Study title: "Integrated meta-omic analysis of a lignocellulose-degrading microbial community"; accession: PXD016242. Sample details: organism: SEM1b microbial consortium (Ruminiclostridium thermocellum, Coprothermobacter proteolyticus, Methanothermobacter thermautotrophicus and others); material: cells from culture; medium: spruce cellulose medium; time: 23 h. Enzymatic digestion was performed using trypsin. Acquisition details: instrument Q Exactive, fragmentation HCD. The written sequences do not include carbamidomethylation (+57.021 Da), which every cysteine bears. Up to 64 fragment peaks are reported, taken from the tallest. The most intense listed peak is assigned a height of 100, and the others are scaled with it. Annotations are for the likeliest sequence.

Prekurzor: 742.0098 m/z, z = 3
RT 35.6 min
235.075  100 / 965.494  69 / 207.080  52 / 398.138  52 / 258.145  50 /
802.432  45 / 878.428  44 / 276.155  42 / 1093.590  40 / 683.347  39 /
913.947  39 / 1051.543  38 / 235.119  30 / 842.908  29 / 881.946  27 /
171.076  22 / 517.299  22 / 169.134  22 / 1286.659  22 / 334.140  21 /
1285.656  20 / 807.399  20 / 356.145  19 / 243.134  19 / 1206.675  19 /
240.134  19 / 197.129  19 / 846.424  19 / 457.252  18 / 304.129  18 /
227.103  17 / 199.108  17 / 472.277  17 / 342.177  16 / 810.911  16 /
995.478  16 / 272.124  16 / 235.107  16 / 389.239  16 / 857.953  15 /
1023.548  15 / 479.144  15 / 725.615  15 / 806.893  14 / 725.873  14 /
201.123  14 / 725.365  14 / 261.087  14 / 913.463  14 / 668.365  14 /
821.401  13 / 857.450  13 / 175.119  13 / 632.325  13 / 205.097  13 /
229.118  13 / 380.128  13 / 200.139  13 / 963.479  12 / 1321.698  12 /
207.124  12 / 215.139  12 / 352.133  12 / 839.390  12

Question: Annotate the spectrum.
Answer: 276.155 (y2); 389.239 (y3); 517.299 (y4); 632.325 (y5); 802.432 (y7); 965.494 (y8); 1093.590 (y9); 1206.675 (y10); 1321.698 (y11); 725.873 (y12^2); 842.908 (y14^2); 878.428 (y15^2); 913.947 (y16^2); 995.478 (y17^2); 235.075 (b2); 398.138 (b3); 258.145 (y2-H2O); 810.911 (y14-CH4SO^2); 846.424 (y15-CH4SO^2); 881.946 (y16-CH4SO^2); 963.479 (y17-CH4SO^2); 171.076 (b2-CH4SO); 334.140 (b3-CH4SO); 380.128 (b3-H2O); 207.080 (a2); 201.123 (internal DI-CO); 215.139 (internal LE-CO); 229.118 (internal DI); 235.107 (internal YA); 243.134 (internal LE); 479.144 (internal SM(ox)ED)

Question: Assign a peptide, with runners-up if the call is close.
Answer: M(ox)SYAASM(ox)EDIKYGLDQLEK (confidence 0.99)

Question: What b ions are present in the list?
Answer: b2 and b3.